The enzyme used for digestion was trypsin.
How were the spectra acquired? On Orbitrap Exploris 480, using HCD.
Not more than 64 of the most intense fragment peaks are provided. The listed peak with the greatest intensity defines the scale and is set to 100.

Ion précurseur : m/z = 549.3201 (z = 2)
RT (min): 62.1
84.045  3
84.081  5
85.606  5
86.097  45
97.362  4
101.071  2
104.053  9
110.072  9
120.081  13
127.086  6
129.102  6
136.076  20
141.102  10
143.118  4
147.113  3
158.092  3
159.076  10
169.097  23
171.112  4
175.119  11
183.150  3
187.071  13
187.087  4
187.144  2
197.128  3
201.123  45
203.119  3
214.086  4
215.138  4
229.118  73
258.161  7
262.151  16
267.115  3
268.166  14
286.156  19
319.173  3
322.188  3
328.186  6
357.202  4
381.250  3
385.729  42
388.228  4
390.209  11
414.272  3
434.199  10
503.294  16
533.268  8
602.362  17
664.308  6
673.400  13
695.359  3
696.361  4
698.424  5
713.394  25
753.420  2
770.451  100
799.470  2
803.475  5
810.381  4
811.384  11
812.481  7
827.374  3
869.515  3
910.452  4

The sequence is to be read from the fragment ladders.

At charge 2+, a precursor m/z of 549.3201 gives a neutral mass of 1096.626 Da.

For the y series, read from the C-terminus and start from water plus a proton (19.018):
y1 175.119: +156.101 = R
y3 319.173: +144.054 = a gap that could be G + S
y4 390.209: +71.036 = A
y5 503.294: +113.085 = L/I
y6 602.362: +99.068 = V
y7 673.400: +71.038 = A
y8 770.451: +97.051 = P
y9 869.515: +99.064 = V
Whole peptide (MH+) minus the last y ion: 228.12 = a gap that could be D + L/I, or E + V

b ions in order from the N-terminus, measured from a proton (1.007):
b2 229.118: +228.111 = a gap that could be D + L/I, or E + V, or M + P
b3 328.186: +99.068 = V

So far the sequence reads <228.111>VPAVLA<144.054>R, with masses in place of the unread parts. L = Leu or Ile.

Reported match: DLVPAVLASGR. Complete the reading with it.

228.111: DL, 228.111 by calculation
144.054: SG, 144.053 by calculation
The peptide's calculated mass is 1096.624 Da.

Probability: 0.99
Assignments:
86.097,imm(L/I)
141.102,PA-CO internal
143.118,AV-CO internal
158.092,y1-NH3
159.076,AS internal
169.097,PA internal
171.112,AV internal
175.119,y1
197.128,VP internal
201.123,a2
229.118,b2
268.166,VPA internal
319.173,y3
328.186,b3
381.250,LVPA internal
385.729,y8^2
390.209,y4
503.294,y5
602.362,y6
673.400,y7
753.420,y8-NH3
770.451,y8
869.515,y9